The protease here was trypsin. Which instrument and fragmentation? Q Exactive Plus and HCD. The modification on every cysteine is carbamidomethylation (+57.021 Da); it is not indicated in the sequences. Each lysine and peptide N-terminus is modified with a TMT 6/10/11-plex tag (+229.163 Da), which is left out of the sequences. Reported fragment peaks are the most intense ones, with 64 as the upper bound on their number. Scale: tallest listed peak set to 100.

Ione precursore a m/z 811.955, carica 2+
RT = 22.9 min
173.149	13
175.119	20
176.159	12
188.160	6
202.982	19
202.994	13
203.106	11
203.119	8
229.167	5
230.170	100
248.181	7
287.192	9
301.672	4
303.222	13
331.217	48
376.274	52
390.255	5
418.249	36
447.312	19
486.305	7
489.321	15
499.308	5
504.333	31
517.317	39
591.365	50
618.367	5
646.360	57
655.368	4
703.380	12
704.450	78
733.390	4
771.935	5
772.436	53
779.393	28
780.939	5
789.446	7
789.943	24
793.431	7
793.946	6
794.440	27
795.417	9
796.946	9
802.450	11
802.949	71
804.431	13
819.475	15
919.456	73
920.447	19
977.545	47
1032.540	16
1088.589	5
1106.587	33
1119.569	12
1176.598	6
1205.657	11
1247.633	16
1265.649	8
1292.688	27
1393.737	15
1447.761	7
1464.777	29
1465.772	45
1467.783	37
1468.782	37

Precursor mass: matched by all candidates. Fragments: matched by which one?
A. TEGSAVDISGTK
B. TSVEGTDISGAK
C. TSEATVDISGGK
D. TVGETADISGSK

The peptide is TSVEGTDISGAK (B).

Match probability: 0.99
Assigned peaks:
230.170	cleaved tag
303.222	a1
331.217	b1
376.274	y1
390.255	a2
418.249	b2
447.312	y2
489.321	a3
499.308	b3-H2O
504.333	y3
517.317	b3
591.365	y4
618.367	a4
646.360	b4
703.380	b5
704.450	y5
802.450	y6-NH3
802.949	parent-H2O++
804.431	b6
819.475	y6
919.456	b7
977.545	y8
1032.540	b8
1106.587	y9
1119.569	b9
1176.598	b10
1205.657	y10
1247.633	b11
1292.688	y11